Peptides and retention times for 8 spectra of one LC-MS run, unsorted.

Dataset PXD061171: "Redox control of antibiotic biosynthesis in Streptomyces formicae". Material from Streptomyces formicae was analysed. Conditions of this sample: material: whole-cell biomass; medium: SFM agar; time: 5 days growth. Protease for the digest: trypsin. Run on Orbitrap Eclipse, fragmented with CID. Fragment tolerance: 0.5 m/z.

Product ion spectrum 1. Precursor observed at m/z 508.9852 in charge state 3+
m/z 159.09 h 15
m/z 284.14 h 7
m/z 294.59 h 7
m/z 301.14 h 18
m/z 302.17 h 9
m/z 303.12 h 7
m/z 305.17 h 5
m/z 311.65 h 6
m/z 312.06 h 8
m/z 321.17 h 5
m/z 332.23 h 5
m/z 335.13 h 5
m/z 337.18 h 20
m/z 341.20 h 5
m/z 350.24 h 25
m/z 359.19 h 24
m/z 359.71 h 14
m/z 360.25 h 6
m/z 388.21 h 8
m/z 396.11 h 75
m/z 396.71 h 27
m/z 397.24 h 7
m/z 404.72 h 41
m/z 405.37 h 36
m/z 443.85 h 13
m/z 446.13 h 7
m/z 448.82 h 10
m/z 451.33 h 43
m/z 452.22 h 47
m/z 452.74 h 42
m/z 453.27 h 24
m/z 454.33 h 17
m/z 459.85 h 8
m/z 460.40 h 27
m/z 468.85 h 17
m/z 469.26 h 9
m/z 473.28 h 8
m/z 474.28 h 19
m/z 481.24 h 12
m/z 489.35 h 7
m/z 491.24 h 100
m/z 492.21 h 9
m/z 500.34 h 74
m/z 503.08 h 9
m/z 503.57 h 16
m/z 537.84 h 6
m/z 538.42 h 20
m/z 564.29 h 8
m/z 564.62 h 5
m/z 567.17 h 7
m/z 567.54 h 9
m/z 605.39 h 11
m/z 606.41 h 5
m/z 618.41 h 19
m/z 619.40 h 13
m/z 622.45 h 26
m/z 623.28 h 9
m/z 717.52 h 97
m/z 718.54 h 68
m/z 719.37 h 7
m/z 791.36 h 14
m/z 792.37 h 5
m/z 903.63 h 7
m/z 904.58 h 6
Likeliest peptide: [+304.2071]-ITVVWNGK[+304.2071] (confidence 0.98)
Assigned peaks: 159.09 = imm. W | 350.24 = b4-H2O++ | 359.19 = b4++ | 404.72 = y4++ | 451.33 = y1 | 452.22 = b5++ | 491.24 = a2 | 500.34 = b6-H2O++ | 503.08 = parent-H2O+++ | 537.84 = b7++ | 605.39 = y3-NH3 | 606.41 = y3-NH3 iso1 | 618.41 = b3 | 622.45 = y3 | 623.28 = y3 iso1 | 717.52 = b4 | 903.63 = b5
Retention time: 79.2 min

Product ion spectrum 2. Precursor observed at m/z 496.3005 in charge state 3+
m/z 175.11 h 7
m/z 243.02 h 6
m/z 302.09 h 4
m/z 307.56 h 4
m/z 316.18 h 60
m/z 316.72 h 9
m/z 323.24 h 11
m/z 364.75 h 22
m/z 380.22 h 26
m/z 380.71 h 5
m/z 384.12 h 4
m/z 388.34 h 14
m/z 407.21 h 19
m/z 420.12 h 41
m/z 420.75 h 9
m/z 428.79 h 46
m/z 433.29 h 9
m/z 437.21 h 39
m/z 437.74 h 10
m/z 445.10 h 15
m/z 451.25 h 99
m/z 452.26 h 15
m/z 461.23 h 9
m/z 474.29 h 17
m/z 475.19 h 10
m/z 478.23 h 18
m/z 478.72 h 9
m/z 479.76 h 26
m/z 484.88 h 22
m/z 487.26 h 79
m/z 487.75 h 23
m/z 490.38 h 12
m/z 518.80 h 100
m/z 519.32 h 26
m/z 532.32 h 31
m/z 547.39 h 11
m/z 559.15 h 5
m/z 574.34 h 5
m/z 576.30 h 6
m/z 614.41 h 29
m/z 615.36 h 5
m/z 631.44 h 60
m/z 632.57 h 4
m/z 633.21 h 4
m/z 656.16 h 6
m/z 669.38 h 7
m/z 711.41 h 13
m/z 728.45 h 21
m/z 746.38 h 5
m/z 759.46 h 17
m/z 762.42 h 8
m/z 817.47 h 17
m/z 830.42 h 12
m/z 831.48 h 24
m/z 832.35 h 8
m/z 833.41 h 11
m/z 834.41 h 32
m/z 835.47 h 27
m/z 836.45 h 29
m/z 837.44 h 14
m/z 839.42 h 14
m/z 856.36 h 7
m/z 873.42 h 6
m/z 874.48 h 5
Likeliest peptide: [+304.2071]-QVVQNYK[+304.2071] (confidence 0.99)
Assigned peaks: 316.18 = b3++ | 364.75 = y3++ | 380.22 = b4++ | 428.79 = y4++ | 433.29 = b1 | 437.21 = b5++ | 451.25 = y1 | 452.26 = y1 iso1 | 478.23 = y5++ | 490.38 = parent-H2O+++ | 518.80 = b6++ | 532.32 = b2 | 614.41 = y2 | 615.36 = y2 iso1 | 631.44 = b3 | 632.57 = b3 iso1 | 711.41 = y3-NH3 | 728.45 = y3 | 759.46 = b4 | 839.42 = y4-NH3 | 873.42 = b5
Retention time: 52.4 min

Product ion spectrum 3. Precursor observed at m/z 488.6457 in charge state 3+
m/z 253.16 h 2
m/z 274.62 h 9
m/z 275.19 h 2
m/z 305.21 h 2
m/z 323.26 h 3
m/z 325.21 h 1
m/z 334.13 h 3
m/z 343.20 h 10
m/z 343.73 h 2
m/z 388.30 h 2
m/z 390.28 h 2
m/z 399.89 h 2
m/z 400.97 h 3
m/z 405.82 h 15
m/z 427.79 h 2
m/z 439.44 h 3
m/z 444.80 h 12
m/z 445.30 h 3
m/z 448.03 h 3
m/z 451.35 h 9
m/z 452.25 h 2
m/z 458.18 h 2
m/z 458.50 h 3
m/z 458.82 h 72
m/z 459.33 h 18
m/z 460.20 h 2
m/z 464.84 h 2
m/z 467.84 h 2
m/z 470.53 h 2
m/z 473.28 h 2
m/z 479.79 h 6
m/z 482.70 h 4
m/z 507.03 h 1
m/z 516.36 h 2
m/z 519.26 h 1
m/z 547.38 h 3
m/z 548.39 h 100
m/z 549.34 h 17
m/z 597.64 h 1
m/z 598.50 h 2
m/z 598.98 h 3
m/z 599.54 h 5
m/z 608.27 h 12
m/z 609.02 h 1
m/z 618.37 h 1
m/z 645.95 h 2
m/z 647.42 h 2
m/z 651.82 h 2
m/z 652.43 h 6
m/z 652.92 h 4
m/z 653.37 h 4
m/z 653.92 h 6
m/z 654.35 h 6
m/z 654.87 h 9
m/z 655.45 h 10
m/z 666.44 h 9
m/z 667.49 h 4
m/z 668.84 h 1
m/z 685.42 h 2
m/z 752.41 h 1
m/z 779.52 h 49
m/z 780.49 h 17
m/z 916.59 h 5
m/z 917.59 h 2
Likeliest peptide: [+304.2071]-ITFLHPK[+304.2071] (confidence 0.99)
Assigned peaks: 274.62 = y2++ | 343.20 = y3++ | 451.35 = y1 | 452.25 = y1 iso1 | 458.82 = b5++ | 548.39 = y2 | 549.34 = y2 iso1 | 666.44 = b3 | 685.42 = y3 | 779.52 = b4 | 780.49 = b4 iso1 | 916.59 = b5 | 917.59 = b5 iso1
Retention time: 72.1 min

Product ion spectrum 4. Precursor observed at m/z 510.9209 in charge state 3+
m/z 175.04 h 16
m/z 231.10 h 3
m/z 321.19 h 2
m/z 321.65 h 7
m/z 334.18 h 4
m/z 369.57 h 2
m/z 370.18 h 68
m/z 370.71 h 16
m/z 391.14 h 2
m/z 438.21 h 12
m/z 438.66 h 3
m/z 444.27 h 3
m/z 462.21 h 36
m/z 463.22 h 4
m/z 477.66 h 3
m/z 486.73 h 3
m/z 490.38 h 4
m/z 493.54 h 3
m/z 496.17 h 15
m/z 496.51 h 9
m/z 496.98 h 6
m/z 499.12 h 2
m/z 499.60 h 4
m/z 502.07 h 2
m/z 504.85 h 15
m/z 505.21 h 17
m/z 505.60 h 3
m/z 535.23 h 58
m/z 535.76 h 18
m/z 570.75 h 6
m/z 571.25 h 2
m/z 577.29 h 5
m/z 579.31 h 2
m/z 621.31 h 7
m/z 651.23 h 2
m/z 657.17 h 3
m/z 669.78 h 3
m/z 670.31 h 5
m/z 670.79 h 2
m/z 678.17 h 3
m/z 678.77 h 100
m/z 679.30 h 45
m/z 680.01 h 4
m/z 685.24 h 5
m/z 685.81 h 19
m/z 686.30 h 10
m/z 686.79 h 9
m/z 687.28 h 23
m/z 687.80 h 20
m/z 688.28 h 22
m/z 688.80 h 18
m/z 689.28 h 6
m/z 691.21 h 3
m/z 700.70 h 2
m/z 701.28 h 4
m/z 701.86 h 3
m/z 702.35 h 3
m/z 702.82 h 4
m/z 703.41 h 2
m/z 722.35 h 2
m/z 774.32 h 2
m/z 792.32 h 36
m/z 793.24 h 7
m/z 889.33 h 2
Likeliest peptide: [+304.2071]-RYDTNDATDR (confidence 0.99)
Assigned peaks: 175.04 = y1 | 370.18 = b3++ | 391.14 = y3 | 444.27 = y4-H2O | 462.21 = y4 | 463.22 = y4 iso1 | 505.21 = parent-H2O+++ | 535.23 = b6++ | 570.75 = b7++ | 577.29 = y5 | 621.31 = b8++ | 678.77 = b9++ | 691.21 = y6 | 722.35 = b3-NH3 | 792.32 = y7 | 793.24 = y7 iso1
Retention time: 30.0 min

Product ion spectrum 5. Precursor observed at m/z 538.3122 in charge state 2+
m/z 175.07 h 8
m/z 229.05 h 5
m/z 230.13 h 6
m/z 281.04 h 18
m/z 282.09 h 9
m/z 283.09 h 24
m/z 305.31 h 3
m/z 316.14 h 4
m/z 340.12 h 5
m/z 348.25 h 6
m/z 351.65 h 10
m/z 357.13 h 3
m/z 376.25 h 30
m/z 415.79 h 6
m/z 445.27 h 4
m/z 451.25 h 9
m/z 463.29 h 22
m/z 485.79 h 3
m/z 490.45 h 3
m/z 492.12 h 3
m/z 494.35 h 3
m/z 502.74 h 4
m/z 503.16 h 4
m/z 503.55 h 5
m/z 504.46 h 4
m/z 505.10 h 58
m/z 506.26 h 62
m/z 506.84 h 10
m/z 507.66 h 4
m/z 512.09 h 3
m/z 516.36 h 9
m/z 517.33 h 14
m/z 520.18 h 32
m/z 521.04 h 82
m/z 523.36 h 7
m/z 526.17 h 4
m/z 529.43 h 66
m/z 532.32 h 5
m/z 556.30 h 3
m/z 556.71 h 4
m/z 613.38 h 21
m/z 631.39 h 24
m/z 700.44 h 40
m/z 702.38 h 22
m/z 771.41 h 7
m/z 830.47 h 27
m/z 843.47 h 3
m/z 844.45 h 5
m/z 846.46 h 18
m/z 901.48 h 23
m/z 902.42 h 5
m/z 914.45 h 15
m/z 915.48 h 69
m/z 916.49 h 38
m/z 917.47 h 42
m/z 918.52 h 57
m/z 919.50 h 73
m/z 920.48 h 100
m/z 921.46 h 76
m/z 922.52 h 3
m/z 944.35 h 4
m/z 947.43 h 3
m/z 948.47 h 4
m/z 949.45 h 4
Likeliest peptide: [+304.2071]-ASPAAQAR (confidence 0.99)
Assigned peaks: 175.07 = y1 | 229.05 = y2-NH3 | 348.25 = a1 | 357.13 = y3-NH3 | 376.25 = b1 | 463.29 = b2 | 516.36 = y5 | 529.43 = parent-H2O++ | 532.32 = a3 | 613.38 = y6 | 631.39 = b4 | 700.44 = y7 | 702.38 = b5 | 830.47 = b6 | 901.48 = b7 | 902.42 = b7 iso1
Retention time: 29.7 min

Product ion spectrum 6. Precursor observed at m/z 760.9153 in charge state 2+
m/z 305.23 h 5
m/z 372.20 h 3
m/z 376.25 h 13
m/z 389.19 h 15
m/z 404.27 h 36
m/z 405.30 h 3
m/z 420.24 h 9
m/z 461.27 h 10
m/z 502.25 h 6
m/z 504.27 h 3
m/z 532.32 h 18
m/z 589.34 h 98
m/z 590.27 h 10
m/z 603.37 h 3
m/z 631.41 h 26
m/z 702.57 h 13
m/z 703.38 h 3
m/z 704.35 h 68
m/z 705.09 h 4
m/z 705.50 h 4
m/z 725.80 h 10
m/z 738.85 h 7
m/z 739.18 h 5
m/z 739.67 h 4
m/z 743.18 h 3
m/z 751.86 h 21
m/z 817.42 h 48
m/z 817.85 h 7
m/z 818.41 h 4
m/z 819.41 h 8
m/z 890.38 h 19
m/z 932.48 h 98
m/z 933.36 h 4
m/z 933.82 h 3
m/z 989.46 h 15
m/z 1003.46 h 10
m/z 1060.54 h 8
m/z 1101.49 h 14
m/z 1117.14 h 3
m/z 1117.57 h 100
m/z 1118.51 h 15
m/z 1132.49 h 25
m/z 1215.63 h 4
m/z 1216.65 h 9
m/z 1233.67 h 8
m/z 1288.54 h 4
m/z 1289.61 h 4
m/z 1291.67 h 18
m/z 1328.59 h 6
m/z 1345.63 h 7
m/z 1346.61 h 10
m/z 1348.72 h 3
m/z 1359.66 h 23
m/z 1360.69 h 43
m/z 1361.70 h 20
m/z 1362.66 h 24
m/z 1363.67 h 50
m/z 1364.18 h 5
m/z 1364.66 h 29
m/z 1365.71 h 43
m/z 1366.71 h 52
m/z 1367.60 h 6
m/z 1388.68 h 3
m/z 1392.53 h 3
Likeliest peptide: [+304.2071]-VGAVADDAETLR (confidence 0.99)
Assigned peaks: 372.20 = y3-NH3 | 376.25 = a1 | 389.19 = y3 | 404.27 = b1 | 405.30 = b1 iso1 | 461.27 = b2 | 504.27 = a3 | 532.32 = b3 | 589.34 = y5 | 590.27 = y5 iso1 | 603.37 = a4 | 631.41 = b4 | 702.57 = b5 | 703.38 = b5 iso1 | 704.35 = y6 | 751.86 = parent-H2O++ | 817.42 = b6 | 819.41 = y7 | 890.38 = y8 | 932.48 = b7 | 933.36 = b7 iso1 | 989.46 = y9 | 1003.46 = b8 | 1060.54 = y10 | 1117.57 = y11 | 1118.51 = y11 iso1 | 1132.49 = b9 | 1215.63 = b10-H2O | 1233.67 = b10 | 1328.59 = b11-H2O | 1346.61 = b11
Retention time: 60.4 min

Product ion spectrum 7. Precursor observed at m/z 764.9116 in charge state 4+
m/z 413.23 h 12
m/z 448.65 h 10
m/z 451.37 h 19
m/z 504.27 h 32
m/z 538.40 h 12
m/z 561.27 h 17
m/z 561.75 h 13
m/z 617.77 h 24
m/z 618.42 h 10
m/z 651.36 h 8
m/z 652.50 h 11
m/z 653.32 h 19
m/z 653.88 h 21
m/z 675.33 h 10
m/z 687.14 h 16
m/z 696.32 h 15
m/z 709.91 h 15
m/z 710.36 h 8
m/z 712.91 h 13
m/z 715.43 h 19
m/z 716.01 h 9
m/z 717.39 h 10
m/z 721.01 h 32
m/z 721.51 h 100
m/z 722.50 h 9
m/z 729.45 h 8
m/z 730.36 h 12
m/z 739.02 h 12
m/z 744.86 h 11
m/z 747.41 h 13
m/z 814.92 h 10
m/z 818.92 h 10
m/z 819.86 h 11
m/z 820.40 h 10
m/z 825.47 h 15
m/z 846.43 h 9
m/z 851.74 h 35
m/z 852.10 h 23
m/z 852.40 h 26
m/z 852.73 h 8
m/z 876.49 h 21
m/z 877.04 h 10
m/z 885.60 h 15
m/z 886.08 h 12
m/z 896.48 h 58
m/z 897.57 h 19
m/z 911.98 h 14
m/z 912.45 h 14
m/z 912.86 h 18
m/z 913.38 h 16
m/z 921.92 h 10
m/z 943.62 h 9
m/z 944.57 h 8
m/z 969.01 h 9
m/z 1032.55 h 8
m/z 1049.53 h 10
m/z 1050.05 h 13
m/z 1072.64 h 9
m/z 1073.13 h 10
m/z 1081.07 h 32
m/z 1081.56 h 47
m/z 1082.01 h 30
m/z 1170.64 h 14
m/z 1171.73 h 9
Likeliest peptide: [+304.2071]-EVYEAPGAIALITAHQELENVTVER (confidence 0.99)
Assigned peaks: 504.27 = y4 | 696.32 = b3 | 712.91 = y12++ | 717.39 = y6 | 721.51 = y20+++ | 819.86 = y14++ | 825.47 = b4 | 846.43 = y7 | 852.40 = b14++ | 876.49 = y15++ | 896.48 = b5 | 897.57 = b5 iso1 | 911.98 = y16++ or b15-H2O++ | 1032.55 = y19++ or b7-H2O | 1049.53 = b17++ | 1081.56 = y20++ | 1170.64 = b19++
Retention time: 96.2 min

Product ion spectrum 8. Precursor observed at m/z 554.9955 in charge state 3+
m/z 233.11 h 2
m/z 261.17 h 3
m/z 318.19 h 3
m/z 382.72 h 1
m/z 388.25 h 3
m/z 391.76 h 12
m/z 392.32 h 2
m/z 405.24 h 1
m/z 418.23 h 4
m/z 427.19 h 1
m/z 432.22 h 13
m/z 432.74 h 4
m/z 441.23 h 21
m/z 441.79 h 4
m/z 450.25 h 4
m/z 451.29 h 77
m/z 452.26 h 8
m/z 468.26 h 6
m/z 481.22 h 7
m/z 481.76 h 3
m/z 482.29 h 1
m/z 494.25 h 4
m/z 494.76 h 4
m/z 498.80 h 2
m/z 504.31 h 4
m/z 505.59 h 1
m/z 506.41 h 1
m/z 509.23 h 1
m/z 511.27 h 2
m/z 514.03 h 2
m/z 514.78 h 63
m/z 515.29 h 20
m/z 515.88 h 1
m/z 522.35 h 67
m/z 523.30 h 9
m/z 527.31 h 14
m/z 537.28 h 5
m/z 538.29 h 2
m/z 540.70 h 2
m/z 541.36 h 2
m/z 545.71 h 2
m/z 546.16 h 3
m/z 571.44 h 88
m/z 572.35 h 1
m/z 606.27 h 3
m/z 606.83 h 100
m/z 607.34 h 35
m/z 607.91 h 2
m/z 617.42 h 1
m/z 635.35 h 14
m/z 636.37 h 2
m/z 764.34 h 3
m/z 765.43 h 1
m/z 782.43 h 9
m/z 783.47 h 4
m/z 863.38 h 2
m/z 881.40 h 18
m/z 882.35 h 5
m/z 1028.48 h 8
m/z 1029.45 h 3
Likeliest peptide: [+304.2071]-FGADSVFLAK[+304.2071] (confidence 0.99)
Assigned peaks: 318.19 = y3++ | 391.76 = b5++ or y4++ | 432.22 = b6-H2O++ or y5-H2O++ | 441.23 = y5++ or b6++ | 451.29 = y1 | 481.22 = a2 | 504.31 = y2-H2O | 514.78 = b7++ | 522.35 = y2 | 523.30 = y2 iso1 | 571.44 = b8++ | 606.27 = y9++ | 635.35 = y3 | 636.37 = y3 iso1 | 764.34 = b5-H2O | 765.43 = b5-H2O iso1 | 782.43 = y4 | 783.47 = y4 iso1 | 881.40 = b6 | 882.35 = b6 iso1 | 1028.48 = b7 | 1029.45 = b7 iso1
Retention time: 85.0 min